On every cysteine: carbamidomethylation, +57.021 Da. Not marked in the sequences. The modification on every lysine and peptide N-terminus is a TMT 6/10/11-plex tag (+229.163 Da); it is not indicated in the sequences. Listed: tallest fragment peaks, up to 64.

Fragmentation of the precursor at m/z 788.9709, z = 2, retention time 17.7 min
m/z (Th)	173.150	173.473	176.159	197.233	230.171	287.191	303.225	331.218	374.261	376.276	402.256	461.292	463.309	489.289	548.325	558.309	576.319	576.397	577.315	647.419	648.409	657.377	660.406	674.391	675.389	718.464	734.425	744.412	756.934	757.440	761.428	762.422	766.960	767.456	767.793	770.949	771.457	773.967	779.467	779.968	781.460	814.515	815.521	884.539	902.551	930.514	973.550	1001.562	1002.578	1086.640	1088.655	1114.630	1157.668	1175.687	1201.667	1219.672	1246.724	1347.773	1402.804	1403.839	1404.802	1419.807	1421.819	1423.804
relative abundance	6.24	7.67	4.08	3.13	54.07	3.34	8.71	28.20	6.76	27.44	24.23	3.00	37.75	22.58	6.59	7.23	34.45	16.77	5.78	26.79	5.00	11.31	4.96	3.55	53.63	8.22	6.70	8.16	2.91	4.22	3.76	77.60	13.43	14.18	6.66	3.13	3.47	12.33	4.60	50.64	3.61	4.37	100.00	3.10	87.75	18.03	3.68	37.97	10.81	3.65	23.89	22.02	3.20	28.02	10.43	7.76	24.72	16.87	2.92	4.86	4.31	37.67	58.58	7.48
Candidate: TASSVSPAALSK 0.99
Bond coverage: 11 of 11
Neutral mass: 1575.927 Da
Order not shown by the fragments: none
What each peak is:
376.276	y1
463.309	y2
576.397	y3
718.464	y5
815.521	y6
902.551	y7
1088.655	y9
1175.687	y10
1246.724	y11
331.218	b1
402.256	b2
489.289	b3
576.319	b4
675.389	b5
762.422	b6
930.514	b8
1114.630	b10
1201.667	b11
884.539	y7-H2O
1157.668	y10-H2O
558.309	b4-H2O
657.377	b5-H2O
744.412	b6-H2O
303.225	a1
374.261	a2
461.292	a3
548.325	a4
734.425	a6
1086.640	a10
779.968	precursor-H2O++
230.171	tag ion

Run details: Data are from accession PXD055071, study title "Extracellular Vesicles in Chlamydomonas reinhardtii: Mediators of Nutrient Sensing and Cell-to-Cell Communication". Sampled organism(s): Chlamydomonas reinhardtii. Conditions of this sample: material: extracellular vesicles from culture medium. Digested with trypsin. The instrument in this experiment was Orbitrap Fusion; ions were fragmented by HCD.